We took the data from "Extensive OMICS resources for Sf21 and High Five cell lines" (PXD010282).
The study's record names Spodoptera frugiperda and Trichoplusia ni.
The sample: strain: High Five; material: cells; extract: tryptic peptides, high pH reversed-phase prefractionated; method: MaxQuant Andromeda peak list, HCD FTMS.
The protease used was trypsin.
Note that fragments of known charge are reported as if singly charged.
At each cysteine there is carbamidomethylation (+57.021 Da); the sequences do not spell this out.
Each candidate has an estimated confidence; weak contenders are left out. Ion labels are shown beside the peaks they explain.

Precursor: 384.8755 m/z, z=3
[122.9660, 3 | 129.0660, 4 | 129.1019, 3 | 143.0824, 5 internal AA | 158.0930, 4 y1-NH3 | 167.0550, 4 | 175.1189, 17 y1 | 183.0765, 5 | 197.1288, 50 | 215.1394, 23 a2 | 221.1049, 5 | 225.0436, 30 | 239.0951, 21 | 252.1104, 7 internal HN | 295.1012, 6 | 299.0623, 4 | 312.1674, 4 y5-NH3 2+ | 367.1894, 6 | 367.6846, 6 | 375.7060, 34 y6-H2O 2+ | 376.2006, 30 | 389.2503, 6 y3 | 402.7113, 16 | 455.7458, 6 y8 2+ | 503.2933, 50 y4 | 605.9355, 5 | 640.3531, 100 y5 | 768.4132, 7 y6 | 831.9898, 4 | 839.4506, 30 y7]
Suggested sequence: ELAAQHNTIR
Assignment confidence: 99%
Monoisotopic mass: 1151.6047 Da; Precursor error: -0.0 ppm; Share of listed intensity explained: 59%; Bond coverage: 7 of 9; Species: Trichoplusia ni; Measured neutral mass: 1151.605 Da; Residues whose order the peaks leave open: E1-L2, T8-I9